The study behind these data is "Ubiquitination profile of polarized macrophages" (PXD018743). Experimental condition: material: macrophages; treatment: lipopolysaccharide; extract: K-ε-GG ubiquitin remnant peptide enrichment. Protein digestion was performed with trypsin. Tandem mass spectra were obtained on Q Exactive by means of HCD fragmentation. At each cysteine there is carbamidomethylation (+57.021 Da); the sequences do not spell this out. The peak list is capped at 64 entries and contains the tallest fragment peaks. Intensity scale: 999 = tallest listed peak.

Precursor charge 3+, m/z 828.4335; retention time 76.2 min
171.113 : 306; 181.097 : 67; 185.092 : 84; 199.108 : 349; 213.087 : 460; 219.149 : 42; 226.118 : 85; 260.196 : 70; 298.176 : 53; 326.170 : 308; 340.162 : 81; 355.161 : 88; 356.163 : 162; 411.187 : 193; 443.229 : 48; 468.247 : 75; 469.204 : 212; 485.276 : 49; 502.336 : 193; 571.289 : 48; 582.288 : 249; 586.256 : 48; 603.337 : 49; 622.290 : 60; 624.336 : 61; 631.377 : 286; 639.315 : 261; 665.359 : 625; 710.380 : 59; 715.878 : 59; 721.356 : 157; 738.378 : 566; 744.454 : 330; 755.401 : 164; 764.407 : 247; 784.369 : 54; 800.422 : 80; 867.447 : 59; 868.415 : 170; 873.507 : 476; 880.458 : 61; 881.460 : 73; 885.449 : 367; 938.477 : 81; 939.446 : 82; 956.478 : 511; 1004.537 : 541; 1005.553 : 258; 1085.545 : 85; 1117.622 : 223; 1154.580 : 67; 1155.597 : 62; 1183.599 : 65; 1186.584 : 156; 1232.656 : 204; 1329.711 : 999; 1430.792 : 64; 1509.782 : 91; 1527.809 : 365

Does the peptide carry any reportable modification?
Yes, specifically a diglycine remnant of ubiquitin on K19.

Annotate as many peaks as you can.
| m/z | ion |
|---|---|
| 260.196 | y2 +IK |
| 502.336 | y3 +K(gg) |
| 631.377 | y4 +E |
| 744.454 | y5 +L |
| 873.507 | y6 +E |
| 1004.537 | y7 +M |
| 1117.622 | y8 +L |
| 1232.656 | y9 +D |
| 1329.711 | y10 +P |
| 665.359 | y10++ |
| 715.878 | y11++ +T |
| 1527.809 | y12 +P |
| 764.407 | y12++ |
| 340.162 | b3 +NPQ |
| 469.204 | b4 +E |
| 582.288 | b5 +L |
| 639.315 | b6 +G |
| 738.378 | b7 +V |
| 885.449 | b8 +F |
| 956.478 | b9 +A |
| 1154.580 | b11 +PT |
| 1509.782 | y12-H2O |
| 755.401 | y12-H2O++ |
| 622.290 | b6-NH3 |
| 721.356 | b7-NH3 |
| 867.447 | b8-H2O |
| 868.415 | b8-NH3 |
| 938.477 | b9-H2O |
| 939.446 | b9-NH3 |
| 710.380 | a7 |
| 171.113 | LG internal |
| 181.097 | PT-H2O internal |
| 185.092 | PD-CO internal |
| 199.108 | PT internal |
| 213.087 | PD internal |
| 226.118 | PQ internal |
| 326.170 | PDL internal |
| 355.161 | PQE internal |
| 411.187 | PTPD internal |
| 468.247 | PQEL internal |
| 485.276 | LEK(gg) internal |
| 586.256 | PDLME internal |
| 624.336 | PQELGV internal |

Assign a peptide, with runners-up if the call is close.
NPQELGVFAPTPDLMELEK(gg)IK
Conf.: almost certain

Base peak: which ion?
Identity of m/z 1329.711: y10 - the last 10 residues (PDLMELEKIK), charge 1+.

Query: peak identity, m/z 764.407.
For m/z 764.407, the assignment is y12++: the last 12 residues (PTPDLMELEKIK), charge 2+.

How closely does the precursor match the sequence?
That is an error of +0.4 ppm, since the calculated m/z is 828.4332.

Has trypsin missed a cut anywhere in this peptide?
Missed sites: 0.